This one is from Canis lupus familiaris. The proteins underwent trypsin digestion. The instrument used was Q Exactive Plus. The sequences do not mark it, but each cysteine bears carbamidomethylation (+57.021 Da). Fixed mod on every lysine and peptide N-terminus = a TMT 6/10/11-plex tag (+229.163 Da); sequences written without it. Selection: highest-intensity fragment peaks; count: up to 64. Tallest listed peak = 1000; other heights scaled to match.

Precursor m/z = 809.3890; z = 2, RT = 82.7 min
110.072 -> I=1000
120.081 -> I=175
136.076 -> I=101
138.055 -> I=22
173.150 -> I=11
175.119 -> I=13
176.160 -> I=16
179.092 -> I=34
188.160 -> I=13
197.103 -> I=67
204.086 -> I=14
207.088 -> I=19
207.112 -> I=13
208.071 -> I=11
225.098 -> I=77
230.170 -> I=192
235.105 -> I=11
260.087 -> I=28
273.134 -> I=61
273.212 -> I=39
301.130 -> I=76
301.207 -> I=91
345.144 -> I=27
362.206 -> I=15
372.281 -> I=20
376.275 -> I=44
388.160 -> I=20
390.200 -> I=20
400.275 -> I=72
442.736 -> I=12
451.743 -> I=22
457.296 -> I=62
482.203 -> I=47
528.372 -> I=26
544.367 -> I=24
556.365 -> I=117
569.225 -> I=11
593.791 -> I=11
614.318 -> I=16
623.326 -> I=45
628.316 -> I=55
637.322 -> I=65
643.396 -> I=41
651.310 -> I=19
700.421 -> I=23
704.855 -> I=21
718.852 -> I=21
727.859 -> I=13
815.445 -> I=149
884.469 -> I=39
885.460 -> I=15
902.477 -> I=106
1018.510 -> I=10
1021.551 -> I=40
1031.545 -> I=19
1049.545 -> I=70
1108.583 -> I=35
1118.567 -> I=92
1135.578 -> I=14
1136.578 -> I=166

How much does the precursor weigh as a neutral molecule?
Taking the proton mass 1.00728 off the m/z and then multiplying by 2 gives 1616.763 Da.

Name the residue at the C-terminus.
Tyrosine [Y].

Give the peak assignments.
110.072	immonium H
120.081	immonium F
136.076	immonium Y
197.103	int. SH-CO
207.088	int. SH-H2O
207.112	int. SF-CO
225.098	int. SH
230.170	tag ion
235.105	int. SF
260.087	int. SGD
273.134	int. HY-CO
273.212	a1
301.130	int. HY
301.207	b1
345.144	y2
372.281	a2
388.160	int. SHY
400.275	b2
457.296	b3
482.203	y3
528.372	a4
556.365	b4
628.316	b11-H2O^2
637.322	b11^2
643.396	b5
700.421	b6
718.852	b12^2
815.445	b7
884.469	b8-H2O
902.477	b8
1021.551	a9
1049.545	b9
1108.583	a10
1118.567	b10-H2O
1136.578	b10

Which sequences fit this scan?
#1 AVGVSGDSFSHYY (99%)